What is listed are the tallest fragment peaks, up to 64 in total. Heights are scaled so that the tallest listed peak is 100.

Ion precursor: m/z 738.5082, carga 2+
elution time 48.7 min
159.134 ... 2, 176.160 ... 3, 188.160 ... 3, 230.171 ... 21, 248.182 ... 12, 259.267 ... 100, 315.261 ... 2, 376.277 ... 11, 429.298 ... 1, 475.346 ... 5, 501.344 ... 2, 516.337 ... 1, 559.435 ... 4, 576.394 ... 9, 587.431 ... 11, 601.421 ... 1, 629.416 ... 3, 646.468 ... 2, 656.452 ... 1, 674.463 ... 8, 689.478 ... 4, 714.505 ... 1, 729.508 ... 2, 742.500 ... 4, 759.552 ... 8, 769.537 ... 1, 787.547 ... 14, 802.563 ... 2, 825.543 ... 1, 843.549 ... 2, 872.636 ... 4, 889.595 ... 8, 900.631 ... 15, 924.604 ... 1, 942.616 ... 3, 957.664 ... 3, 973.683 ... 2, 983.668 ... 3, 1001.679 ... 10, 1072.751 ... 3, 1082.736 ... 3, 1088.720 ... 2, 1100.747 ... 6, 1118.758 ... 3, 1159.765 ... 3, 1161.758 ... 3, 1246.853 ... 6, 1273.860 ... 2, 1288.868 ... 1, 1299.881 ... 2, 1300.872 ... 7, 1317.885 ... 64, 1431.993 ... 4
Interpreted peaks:
376.277 → y1
475.346 → y2
576.394 → y3
689.478 → y4
802.563 → y5
889.595 → y6
587.431 → b1
674.463 → b2
787.547 → b3
900.631 → b4
1001.679 → b5
501.344 → b5^2
1100.747 → b6
656.452 → b2-18
769.537 → b3-18
983.668 → b5-18
1082.736 → b6-18
559.435 → a1
646.468 → a2
759.552 → a3
872.636 → a4
973.683 → a5
1072.751 → a6
729.508 → precursor-18^2
230.171 → whole tag
Peptide candidates: {"(+229.16)-K(+229.16)SLITVK(+229.16)": "99%"}
Mods: a TMT 6/10/11-plex tag on the N-terminus, a TMT 6/10/11-plex tag on K1 and a TMT 6/10/11-plex tag on K7
Calculated monoisotopic mass: 1475.0055 Da
Precursor mass error: -2.5 ppm
Bonds covered: 6 of 6
Species: Bacillus subtilis
Order taken from the database: none

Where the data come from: Species of origin: Bacillus subtilis PY79. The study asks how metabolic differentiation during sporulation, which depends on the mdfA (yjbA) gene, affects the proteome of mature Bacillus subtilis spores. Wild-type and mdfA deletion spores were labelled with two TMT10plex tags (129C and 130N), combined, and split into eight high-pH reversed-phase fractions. Sample details: strain: PY79; material: mature spores; extract: high pH reversed-phase peptide fraction; fraction: 8. Proteolysis: trypsin. The instrument used was Orbitrap Fusion.